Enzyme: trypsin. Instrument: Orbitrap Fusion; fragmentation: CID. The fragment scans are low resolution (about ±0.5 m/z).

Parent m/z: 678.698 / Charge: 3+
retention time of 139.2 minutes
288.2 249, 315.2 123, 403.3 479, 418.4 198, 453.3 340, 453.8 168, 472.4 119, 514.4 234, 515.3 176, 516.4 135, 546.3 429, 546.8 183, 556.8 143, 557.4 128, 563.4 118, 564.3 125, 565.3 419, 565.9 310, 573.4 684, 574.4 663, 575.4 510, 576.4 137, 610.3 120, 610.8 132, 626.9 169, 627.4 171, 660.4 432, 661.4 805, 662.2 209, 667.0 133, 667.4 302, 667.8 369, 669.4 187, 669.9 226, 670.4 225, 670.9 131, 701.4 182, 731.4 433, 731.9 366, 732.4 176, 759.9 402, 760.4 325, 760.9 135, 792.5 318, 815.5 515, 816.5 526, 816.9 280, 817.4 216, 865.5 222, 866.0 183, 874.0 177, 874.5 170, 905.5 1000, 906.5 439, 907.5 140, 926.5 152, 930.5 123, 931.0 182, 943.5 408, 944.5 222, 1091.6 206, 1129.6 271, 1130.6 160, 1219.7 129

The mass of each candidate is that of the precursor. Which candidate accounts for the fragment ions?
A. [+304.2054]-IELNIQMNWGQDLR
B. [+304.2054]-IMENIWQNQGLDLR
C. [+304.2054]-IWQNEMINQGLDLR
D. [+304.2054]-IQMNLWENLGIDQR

Choice B, [+304.2054]-IMENIWQNQGLDLR. b and y ions matched: 5 for A, 15 for B, 9 for C and 9 for D.

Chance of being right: 0.99
Fragment matches:
288.2 y2
403.3 y3
516.4 y4
573.4 y5
701.4 y6
815.5 y7
943.5 y8
472.4 y8(2+)
1129.6 y9
565.3 y9(2+)
418.4 b1
792.5 b4
905.5 b5
1091.6 b6
1219.7 b7
610.3 b7(2+)
667.8 b8(2+)
731.4 b9(2+)
759.9 b10(2+)
816.5 b11(2+)
874.0 b12(2+)
930.5 b13(2+)
926.5 y8-NH3
660.4 b3-H2O
906.5 b5 iso1
944.5 y8 iso1
1130.6 y9 iso1